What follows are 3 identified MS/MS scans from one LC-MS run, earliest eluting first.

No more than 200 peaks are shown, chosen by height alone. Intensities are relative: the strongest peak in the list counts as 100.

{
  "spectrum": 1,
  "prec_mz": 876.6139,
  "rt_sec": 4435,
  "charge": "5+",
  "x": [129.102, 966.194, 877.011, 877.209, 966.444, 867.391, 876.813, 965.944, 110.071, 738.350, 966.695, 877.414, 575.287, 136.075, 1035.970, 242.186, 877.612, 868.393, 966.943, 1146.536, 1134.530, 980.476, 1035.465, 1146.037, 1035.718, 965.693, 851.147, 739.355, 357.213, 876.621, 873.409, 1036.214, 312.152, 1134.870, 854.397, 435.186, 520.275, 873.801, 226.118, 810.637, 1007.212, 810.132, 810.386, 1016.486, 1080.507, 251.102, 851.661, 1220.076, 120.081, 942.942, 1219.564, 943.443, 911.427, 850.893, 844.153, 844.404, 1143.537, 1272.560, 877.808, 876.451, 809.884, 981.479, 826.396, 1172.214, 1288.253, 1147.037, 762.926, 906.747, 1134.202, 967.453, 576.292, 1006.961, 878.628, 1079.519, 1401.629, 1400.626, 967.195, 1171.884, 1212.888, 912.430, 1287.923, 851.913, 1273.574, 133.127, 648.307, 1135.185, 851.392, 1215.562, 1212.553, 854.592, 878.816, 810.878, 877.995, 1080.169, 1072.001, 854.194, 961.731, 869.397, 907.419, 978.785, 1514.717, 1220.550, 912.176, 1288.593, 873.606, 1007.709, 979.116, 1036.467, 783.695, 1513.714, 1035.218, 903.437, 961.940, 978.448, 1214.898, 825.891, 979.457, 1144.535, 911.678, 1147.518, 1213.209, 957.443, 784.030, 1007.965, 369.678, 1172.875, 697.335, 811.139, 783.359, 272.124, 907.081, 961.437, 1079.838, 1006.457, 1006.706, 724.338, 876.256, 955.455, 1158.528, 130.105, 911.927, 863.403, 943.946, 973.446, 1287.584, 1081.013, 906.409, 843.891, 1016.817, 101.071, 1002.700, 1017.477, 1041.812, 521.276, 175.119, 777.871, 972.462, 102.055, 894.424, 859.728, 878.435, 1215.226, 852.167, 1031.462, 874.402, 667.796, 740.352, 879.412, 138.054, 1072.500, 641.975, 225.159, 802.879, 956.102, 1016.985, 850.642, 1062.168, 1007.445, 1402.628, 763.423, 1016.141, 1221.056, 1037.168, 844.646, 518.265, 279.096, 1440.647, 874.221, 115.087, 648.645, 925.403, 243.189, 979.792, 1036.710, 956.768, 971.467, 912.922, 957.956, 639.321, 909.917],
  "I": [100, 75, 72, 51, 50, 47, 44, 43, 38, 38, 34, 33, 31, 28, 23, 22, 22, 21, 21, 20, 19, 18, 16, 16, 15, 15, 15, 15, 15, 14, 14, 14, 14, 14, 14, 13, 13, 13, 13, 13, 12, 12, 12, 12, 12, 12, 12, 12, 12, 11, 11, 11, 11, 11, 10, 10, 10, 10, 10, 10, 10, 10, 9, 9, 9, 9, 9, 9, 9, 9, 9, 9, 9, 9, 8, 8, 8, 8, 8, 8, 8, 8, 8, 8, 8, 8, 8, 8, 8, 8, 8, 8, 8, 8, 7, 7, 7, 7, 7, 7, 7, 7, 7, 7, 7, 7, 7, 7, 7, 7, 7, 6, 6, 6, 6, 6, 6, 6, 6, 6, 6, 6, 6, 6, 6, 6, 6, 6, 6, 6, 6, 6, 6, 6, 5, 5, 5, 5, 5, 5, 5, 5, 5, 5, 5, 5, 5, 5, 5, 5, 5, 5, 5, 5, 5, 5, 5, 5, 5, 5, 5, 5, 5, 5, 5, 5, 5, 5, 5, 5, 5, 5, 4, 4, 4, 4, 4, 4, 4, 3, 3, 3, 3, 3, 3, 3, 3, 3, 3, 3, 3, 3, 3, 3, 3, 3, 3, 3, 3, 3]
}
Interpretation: LKDYPQYC(cam)QHLASISHFMQFPHHLQEYIEYGQQSR
Confidence in the match: 0.99
Elemental formula: C198H284N54O56S2
Taxon: Homo sapiens
Precursor neutral mass: 4378.033 Da
Annotation:
175.119 y(1)
518.265 y(4)
575.287 y(5)
738.350 y(6)
369.678 y(6)^2
867.391 y(7)
980.476 y(8)
1143.537 y(9)
1272.560 y(10)
1400.626 y(11)
1513.714 y(12)
825.891 y(13)^2
894.424 y(14)^2
942.942 y(15)^2
1016.486 y(16)^2
1146.037 y(18)^2
1219.564 y(19)^2
978.448 y(24)^3
1016.141 y(25)^3
242.186 b(2)
357.213 b(3)
520.275 b(4)
802.879 b(13)^2
971.467 b(16)^2
783.359 b(19)^3
956.102 b(23)^3
1079.519 b(26)^3
1072.001 y(17)-17^2
1514.717 y(25)-18^2
225.159 b(2)-17
850.893 b(14)-17^2
1287.584 b(21)-18^2
101.071 Imm-Q
102.055 Imm-E
110.071 Imm-H
120.081 Imm-F
136.075 Imm-Y
243.189 b(2) isotope
521.276 b(4) isotope
576.292 y(5) isotope
739.355 y(6) isotope
783.695 b(19)^3 isotope
784.030 b(19)^3 2nd isotope
826.396 y(13)^2 isotope
851.392 b(14)-17^2 isotope
868.393 y(7) isotope
869.397 y(7) 2nd isotope
943.443 y(15)^2 isotope
943.946 y(15)^2 2nd isotope
978.785 y(24)^3 isotope
979.116 y(24)^3 2nd isotope
979.457 y(24)^3 3rd isotope
981.479 y(8) isotope
1016.985 y(16)^2 isotope
1072.500 y(17)-17^2 isotope
1144.535 y(9) isotope
1146.536 y(18)^2 isotope
1147.037 y(18)^2 2nd isotope
1220.076 y(19)^2 isotope
1273.574 y(10) isotope
1401.629 y(11) isotope
1402.628 y(11) 2nd isotope

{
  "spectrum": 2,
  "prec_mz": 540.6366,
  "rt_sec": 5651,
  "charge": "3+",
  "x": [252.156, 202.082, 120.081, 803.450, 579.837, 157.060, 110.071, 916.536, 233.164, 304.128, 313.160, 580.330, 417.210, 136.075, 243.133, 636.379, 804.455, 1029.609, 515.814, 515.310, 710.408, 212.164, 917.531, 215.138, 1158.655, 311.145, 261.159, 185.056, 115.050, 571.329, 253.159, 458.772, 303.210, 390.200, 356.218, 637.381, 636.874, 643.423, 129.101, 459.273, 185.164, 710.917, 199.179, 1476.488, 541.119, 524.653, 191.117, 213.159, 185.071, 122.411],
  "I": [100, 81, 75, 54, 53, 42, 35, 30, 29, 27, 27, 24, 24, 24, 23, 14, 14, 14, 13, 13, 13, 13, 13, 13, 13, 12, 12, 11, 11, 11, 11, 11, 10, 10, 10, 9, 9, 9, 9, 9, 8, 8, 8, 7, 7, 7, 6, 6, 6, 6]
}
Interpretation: SNFLELIC(cam)QVLRK
Confidence in the match: 0.99
Elemental formula: C72H122N20O20S
Taxon: Homo sapiens
Precursor neutral mass: 1618.888 Da
Annotation:
303.210 y(2)
643.423 y(5)
803.450 y(6)
916.536 y(7)
458.772 y(7)^2
1029.609 y(8)
515.310 y(8)^2
1158.655 y(9)
579.837 y(9)^2
636.379 y(10)^2
202.082 b(2)
129.101 y(1)-18
571.329 y(9)-17^2
185.056 b(2)-17
185.164 int VL-28
213.159 int VL
215.138 int LE-28
233.164 int FL-28
243.133 int LE
261.159 int FL
356.218 int LEL
390.200 int FLE
120.081 Imm-F
459.273 y(7)^2 isotope
515.814 y(8)^2 isotope
804.455 y(6) isotope
917.531 y(7) isotope

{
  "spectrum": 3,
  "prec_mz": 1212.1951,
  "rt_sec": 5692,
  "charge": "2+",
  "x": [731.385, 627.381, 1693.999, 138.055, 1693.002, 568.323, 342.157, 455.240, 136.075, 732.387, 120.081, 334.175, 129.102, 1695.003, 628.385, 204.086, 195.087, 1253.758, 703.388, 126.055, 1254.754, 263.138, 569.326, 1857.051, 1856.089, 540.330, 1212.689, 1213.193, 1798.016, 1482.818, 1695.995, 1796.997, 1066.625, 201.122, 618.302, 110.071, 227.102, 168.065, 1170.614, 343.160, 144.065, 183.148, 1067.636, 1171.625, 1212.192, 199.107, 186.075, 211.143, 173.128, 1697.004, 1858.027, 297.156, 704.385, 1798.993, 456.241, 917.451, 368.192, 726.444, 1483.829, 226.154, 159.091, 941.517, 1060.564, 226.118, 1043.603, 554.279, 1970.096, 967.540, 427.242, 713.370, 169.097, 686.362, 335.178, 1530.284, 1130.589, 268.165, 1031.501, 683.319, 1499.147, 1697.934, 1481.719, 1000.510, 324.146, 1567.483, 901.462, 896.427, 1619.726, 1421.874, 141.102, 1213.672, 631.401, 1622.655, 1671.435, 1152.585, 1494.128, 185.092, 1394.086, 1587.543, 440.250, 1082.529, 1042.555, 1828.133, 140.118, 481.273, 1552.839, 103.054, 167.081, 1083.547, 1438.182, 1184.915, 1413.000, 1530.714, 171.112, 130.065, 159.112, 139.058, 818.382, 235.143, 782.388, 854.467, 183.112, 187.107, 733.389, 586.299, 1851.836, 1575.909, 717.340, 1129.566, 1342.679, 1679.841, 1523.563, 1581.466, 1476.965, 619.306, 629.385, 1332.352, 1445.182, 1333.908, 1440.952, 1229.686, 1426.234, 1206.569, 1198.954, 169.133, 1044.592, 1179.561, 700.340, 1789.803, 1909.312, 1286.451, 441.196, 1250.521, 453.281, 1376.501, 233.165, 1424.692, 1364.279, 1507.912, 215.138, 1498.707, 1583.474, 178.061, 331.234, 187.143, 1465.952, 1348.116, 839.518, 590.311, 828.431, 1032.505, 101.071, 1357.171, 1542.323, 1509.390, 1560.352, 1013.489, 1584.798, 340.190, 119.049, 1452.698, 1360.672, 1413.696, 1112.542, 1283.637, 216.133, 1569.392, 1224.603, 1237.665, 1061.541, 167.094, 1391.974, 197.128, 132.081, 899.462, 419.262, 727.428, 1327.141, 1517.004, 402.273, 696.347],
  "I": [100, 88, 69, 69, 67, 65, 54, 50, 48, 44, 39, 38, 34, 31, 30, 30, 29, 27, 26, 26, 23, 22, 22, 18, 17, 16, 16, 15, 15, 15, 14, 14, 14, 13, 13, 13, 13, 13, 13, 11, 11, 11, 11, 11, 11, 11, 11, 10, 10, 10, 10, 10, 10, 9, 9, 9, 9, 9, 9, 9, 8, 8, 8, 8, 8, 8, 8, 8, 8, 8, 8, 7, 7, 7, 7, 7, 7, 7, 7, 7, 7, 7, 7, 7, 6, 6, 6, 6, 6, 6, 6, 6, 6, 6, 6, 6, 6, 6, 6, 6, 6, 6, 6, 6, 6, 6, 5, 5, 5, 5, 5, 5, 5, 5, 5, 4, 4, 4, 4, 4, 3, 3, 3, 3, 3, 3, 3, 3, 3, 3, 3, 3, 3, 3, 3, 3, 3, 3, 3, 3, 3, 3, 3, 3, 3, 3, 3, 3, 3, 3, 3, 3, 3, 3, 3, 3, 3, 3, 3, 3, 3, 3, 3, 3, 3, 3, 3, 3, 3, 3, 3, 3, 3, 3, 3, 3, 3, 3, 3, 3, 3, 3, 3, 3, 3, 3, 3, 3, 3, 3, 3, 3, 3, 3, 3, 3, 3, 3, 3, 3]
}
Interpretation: GHFLLYPITQPLGFLVPQAALK
Confidence in the match: 0.90
Elemental formula: C119H183N27O27
Taxon: Homo sapiens
Precursor neutral mass: 2422.376 Da
Annotation:
331.234 y(3)
402.273 y(4)
627.381 y(6)
726.444 y(7)
839.518 y(8)
1043.603 y(10)
1253.758 y(12)
1693.002 y(16)
1856.089 y(17)
195.087 b(2)
342.157 b(3)
455.240 b(4)
568.323 b(5)
731.385 b(6)
828.431 b(7)
941.517 b(8)
1042.555 b(9)
1170.614 b(10)
1697.934 b(15)
1796.997 b(16)
129.102 y(1)-18
324.146 b(3)-18
713.370 b(6)-18
167.094 a(2)
427.242 a(4)
540.330 a(5)
703.388 a(6)
1212.192 prec^2
169.133 int VP-28
171.112 int LG
183.148 int PI-28
187.143 int IT-28
197.128 int VP
211.143 int PI
215.138 int IT
226.118 int QP
268.165 int PLG
297.156 int PQA
368.192 int PQAA
440.250 int PITQ
481.273 int PQAAL
101.071 Imm-Q
110.071 Imm-H
120.081 Imm-F
136.075 Imm-Y
343.160 b(3) isotope
456.241 b(4) isotope
569.326 b(5) isotope
628.385 y(6) isotope
629.385 y(6) 2nd isotope
704.385 a(6) isotope
732.387 b(6) isotope
733.389 b(6) 2nd isotope
1171.625 b(10) isotope
1212.689 prec^2 isotope
1213.193 prec^2 2nd isotope
1254.754 y(12) isotope
1693.999 y(16) isotope
1695.003 y(16) 2nd isotope
1695.995 y(16) 3rd isotope

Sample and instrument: The biological material was derived from Homo sapiens. The sample: extract: diGly (K-epsilon-GG) ubiquitin remnant enrichment; method: triplex SILAC (light/medium/heavy), basic reversed-phase fractionation, Q Exactive; silac mix: light lenalidomide 1 uM, medium lenalidomide 0.1 uM, heavy DMSO; fraction: 8. The protease used was trypsin. The technique used to fragment the peptides was HCD.